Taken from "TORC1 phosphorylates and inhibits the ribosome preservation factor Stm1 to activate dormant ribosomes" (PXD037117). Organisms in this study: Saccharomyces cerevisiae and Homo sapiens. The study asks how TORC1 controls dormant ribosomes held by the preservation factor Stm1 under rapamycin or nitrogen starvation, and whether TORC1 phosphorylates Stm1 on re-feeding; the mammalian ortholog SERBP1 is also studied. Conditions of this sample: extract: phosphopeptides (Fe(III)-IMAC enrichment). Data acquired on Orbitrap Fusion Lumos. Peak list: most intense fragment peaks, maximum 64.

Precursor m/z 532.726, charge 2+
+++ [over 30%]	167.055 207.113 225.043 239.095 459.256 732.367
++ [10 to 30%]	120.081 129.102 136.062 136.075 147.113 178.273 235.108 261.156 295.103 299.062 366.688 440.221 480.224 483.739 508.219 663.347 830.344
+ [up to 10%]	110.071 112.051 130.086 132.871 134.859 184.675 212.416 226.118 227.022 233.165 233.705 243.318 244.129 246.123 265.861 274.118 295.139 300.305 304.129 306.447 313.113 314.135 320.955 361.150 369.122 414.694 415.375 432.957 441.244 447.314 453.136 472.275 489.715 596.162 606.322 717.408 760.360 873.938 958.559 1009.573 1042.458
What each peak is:
y1: 147.113
y2: 261.156
y4: 459.256
y5: 606.322
y6: 663.347
y7: 830.344
b2: 235.108
y1-H2O: 129.102
y1-NH3: 130.086
y2-NH3: 244.129
y4-H2O: 441.244
y7-H3PO4: 732.367
y7-H3PO4(2+): 366.688
y8-H3PO4(2+): 440.221
b3-H3PO4: 304.129
b4-H3PO4: 361.150
b5-H3PO4: 508.219
a2: 207.113
p-H3PO4(2+): 483.739
immonium F: 120.081
Candidate: SFS[Phospho]GFPTNK (almost certain, 99%)
Monoisotopic mass: 1063.4376 Da
Explained intensity: 48%
Bond coverage: 6 of 8
Observed mass: 1063.437 Da
Order not shown by the fragments: S1-F2, P6-T7